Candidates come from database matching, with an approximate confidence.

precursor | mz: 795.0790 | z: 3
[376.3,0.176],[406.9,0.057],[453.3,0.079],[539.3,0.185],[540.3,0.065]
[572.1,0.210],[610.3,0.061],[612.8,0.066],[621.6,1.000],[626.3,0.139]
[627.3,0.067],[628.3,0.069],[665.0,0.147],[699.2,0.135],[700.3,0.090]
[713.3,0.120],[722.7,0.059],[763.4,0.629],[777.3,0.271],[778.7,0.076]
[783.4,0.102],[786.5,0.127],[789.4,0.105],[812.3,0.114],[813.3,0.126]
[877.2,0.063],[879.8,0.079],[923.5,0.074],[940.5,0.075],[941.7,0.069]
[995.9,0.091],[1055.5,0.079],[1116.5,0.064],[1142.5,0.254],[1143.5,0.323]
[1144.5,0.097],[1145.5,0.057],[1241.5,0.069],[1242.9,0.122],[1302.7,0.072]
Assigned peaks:
y8 2+: 621.6
y11-H2O 2+: 777.3
b9: 1142.5
b9 2+: 572.1
y2: 539.3
y1: 376.3
y9 2+: 665.0
y3: 626.3
b5: 699.2
y11 2+: 786.5
y10-H2O 2+: 713.3
b6: 812.3
y4: 789.4
y7: 1144.5
b16-H2O 2+ or b16-NH3 2+: 995.9
b8: 1055.5
b7: 940.5
y8: 1241.5
b4: 628.3
y3 isotope: 627.3
b4-H2O: 610.3
y7 isotope: 1145.5
Possible peptides:
* [TMT6plex]-QAQAALQDSPPEEYSYK[TMT6plex] (prob. 99%)
Mods: a TMT 6/10/11-plex tag on the N-terminus and a TMT 6/10/11-plex tag on K17 | Calculated mass: 2382.2109 Da | Cleavages seen: 11 of 16 | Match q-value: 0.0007 | Protein: Choline/ethanolamine transporter FLVCR1 (FLVCR1, Q9Y5Y0) | Species: Homo sapiens | Stretches of unproven order: Q1-A4, P11-E13

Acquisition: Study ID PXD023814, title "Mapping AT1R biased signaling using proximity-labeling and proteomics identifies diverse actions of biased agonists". Taxon: Homo sapiens. Protease: trypsin. Which fragmentation method? CID. Fragments were measured at unit resolution, so match them within 0.5 m/z.